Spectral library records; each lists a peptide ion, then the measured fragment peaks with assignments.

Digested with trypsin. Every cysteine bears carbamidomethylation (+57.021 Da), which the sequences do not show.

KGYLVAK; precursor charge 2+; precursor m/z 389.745
56.05 12
72.08 86 imm(V)
74.06 34
84.04 22
84.08 999 imm(K-NH3)
86.10 81 imm(L/I)
101.11 36 a1
102.09 11
129.10 442 y1-H2O
130.09 227 y1-NH3
136.08 51 imm(Y)
147.11 218 y1
155.12 13
157.10 11
169.10 29 b2-NH3
193.10 12 GY-CO internal
200.14 31 y2-H2O
201.12 11 y2-NH3
213.16 11 LV internal
218.15 167 y2
221.09 43 GY internal
223.06 11
231.11 13
277.15 10 YL internal
317.22 56 y3
332.16 51 b3-NH3
334.18 155 GYL internal
349.19 12 b3
355.07 37
356.07 41
357.07 13
381.23 103 precursor-NH3 2+
417.25 34
430.30 26 y4
433.24 23 GYLV internal
434.27 24 a4
445.24 56 b4-NH3
462.27 42 b4
533.34 30 a5
544.31 10 b5-NH3
561.34 26 b5
593.36 20 y5
632.37 24 b6
650.39 155 y6
How sure: 0.99

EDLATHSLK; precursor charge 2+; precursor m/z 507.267
74.06 21 imm(T)
84.04 97 imm(E-H2O)
84.08 173 imm(K-NH3)
86.10 999 imm(L/I)
88.04 16 imm(D)
102.05 203 a1
110.07 133 imm(H)
129.10 234 y1-H2O
130.09 187 y1-NH3
136.08 19
147.11 354 y1
157.13 60 LA-CO internal
173.09 34 AT internal
173.13 18 SL-CO internal
181.06 96
185.13 19 LA internal
199.07 191
201.12 94 SL internal
217.08 137 a2
225.10 57 HS internal
227.07 239 b2-H2O
229.12 39 DL internal
239.11 61 TH internal
242.65 24 y4 2+
245.08 451 b2
260.20 80 y2
293.17 52 y5 2+
294.15 48
308.13 22 THS-H2O internal
310.15 45 ATH internal
312.16 163
319.69 17 y6-H2O 2+
326.15 62 THS internal
328.69 110 y6 2+
338.18 39 HSL internal
340.15 222 b3-H2O
347.23 266 y3
358.16 62 b3
376.23 41 y7-H2O 2+
379.17 38
385.23 147 y7 2+
397.18 83 ATHS internal
411.19 62 b4-H2O
421.22 19
439.23 16 THSL internal
442.75 52 y8 2+
466.28 60 y4-H2O
482.27 18
484.29 213 y4
489.25 90
492.26 85
498.26 383 precursor-H2O 2+
510.27 68
567.33 46 y5-H2O
585.34 433 y5
623.35 18
638.37 77 y6-H2O
649.29 43 b6-H2O
656.37 495 y6
718.31 46
736.32 60 b7-H2O
769.46 165 y7
831.40 20
884.48 23 y8
How sure: 0.99

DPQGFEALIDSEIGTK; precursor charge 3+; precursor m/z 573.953
120.08 111 imm(F)
129.10 99 y1-H2O
130.05 40
130.09 43 y1-NH3
133.09 17
147.11 114 y1
157.13 20
175.07 17 DS-CO internal
183.11 20
185.06 37 DS-H2O internal
185.09 34 a2
198.12 17 PQ-CO internal
199.18 62
201.12 51 y4-NH3 2+
203.07 22 DS internal
205.10 22 GF internal
217.08 21 SE internal
226.12 189 PQ internal
229.12 87 ID internal
230.15 22 y2-H2O
248.16 101 y2
283.14 73 PQG internal
287.17 41 y3-H2O
305.18 375 y3
306.11 16
314.10 114 DSE-H2O internal
323.13 16 b3-H2O
332.11 97 DSE internal
334.14 16 GFE internal
341.14 47 b3
348.15 22 FEA internal
380.16 19 b4-H2O
398.17 98 b4
400.26 19 y4-H2O
402.21 44
405.18 39 GFEA internal
418.27 294 y4
427.18 39
430.21 64 PQGF internal
445.19 55 IDSE internal
502.21 22
517.24 49 a5
518.25 17
529.30 35 y5-H2O
545.23 111 b5
547.31 80 y5
559.25 88 PQGFE internal
630.29 52 PQGFEA internal
634.34 358 y6
656.28 44
674.28 201 b6
717.32 36 a7
727.31 47 b7-H2O
728.29 43 b7-NH3
731.36 129 y7-H2O
743.36 20
745.31 737 b7
749.37 999 y7
841.38 46 b8-NH3
843.47 20
844.44 47 y8-H2O
858.40 400 b8
862.45 320 y8
975.54 41 y9
How sure: 0.99

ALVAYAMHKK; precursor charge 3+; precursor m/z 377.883
84.04 52
84.08 182 imm(K-NH3)
86.10 999 imm(L/I)
87.04 29
101.07 12
106.03 26
110.07 245 imm(H)
120.08 110
129.10 202 y1-H2O
130.09 99 y1-NH3
136.08 439 imm(Y)
141.10 12
143.12 285 VA-CO internal
147.11 126 y1
149.02 27
157.13 807 a2
166.06 12
171.11 168 VA internal
175.12 15
185.13 227 b2
185.16 120 LV-CO internal
197.13 12
201.12 12
207.11 219 AY-CO internal
211.64 39
213.16 25 LV internal
215.09 30
219.12 31
223.06 15
235.11 87 AY internal
237.13 15
241.07 24
244.17 11
248.15 11
257.20 11 y2-H2O
266.16 132 HK internal
267.12 68
269.11 43 MH internal
275.21 65 y2
284.20 26 b3
306.15 29 AYA internal
307.68 26 y5 2+
334.18 16 VAY internal
335.15 13
340.14 57 AMH internal
380.21 11
389.21 115 y6 2+
397.20 28 MHK internal
412.27 92 y3
422.28 11
424.73 180 y7 2+
448.23 12
468.24 67 AMHK internal
474.26 66 y8 2+
475.21 26
503.21 50 YAMH internal
543.31 99 y4
574.25 24
614.34 224 y5
616.34 30
631.30 52
702.34 33
777.41 185 y6
848.45 147 y7
How sure: 0.99

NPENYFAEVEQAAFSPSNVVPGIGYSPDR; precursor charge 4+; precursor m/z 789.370
102.06 87
155.08 99
175.12 99
186.13 65
212.10 141 b2
240.10 87
283.14 211
300.16 93
341.15 65
354.21 65
360.18 68
370.16 142
382.21 266
383.19 89
387.21 68
452.20 79
455.19 76 b4
460.25 65
469.24 109
474.22 110 y4
481.27 142
504.20 87
536.22 68
557.26 65
575.28 68 PGIGYS internal
601.22 109 b5-NH3
616.29 66
618.24 130
637.29 112 y5
661.28 68
694.30 386
694.33 199 y6
695.31 104
748.28 65 b6-NH3
758.40 65
765.32 109 b6
766.31 76
807.39 145 y7
819.34 115 b7-NH3
836.36 186 b7
864.40 122
864.44 76
948.37 165 b8-NH3
949.35 109
961.43 333
961.46 999
961.47 233 y9
961.49 797
963.44 71
965.37 198
965.39 133 b8
965.42 164
1015.48 65
1047.43 87 b9-NH3
1060.52 175
1064.45 144 b9
1064.49 176
1064.50 101
1193.48 88
1193.50 76 b10
1273.64 76 y12
1321.60 79 b11
1392.59 163 b12
1951.94 68
How sure: 0.90